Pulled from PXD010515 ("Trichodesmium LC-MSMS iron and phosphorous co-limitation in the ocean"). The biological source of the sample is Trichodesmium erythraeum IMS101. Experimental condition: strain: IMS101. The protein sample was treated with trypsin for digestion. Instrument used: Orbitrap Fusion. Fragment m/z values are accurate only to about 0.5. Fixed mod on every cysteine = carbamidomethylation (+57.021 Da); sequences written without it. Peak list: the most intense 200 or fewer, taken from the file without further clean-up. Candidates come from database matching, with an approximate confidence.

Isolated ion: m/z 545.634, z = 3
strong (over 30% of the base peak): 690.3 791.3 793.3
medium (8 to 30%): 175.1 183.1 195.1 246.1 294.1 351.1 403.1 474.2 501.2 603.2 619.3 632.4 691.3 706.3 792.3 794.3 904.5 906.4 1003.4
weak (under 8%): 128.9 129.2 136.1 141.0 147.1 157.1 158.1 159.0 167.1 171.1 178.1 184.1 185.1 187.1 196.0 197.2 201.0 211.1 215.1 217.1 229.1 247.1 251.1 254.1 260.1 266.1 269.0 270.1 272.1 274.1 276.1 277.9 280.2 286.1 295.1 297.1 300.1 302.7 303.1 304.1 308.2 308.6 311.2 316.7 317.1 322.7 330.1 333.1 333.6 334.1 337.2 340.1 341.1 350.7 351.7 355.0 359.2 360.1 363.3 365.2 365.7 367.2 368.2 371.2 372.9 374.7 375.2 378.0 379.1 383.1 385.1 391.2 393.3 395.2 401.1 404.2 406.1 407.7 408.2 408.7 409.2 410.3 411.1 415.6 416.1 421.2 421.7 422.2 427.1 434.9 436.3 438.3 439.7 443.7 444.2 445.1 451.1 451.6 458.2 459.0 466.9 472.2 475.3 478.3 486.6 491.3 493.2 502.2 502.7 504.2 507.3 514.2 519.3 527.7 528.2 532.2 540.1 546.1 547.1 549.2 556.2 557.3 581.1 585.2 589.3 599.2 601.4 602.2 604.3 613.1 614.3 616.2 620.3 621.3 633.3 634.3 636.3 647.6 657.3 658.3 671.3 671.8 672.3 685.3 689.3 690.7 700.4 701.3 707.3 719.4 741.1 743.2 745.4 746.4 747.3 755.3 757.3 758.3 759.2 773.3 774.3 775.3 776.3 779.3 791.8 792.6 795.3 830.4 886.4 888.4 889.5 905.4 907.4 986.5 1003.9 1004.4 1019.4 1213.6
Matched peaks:
175.1,y1
403.1,y3
532.2,y4
619.3,y5
706.3,y6
793.3,y7
906.4,y8
1003.4,y9
195.1,b2
294.1,b3
422.2,b4
519.3,b5
632.4,b6
286.1,y2-H2O
501.2,b5-H2O
167.1,a2
633.3,b6 isotope
707.3,y6 isotope
794.3,y7 isotope
907.4,y8 isotope
Interpretation: GHVKPLPLSSSEVER (prob. 99%)
Mods: none | Explained intensity: 27% | From protein: Transcription termination/antitermination protein NusG (nusG, Q119S5) | Position in protein: 140-154 | Organism: Trichodesmium erythraeum | Observed mass: 1633.880 Da | Order not fixed by the main ion series: G1-H2, V13-E14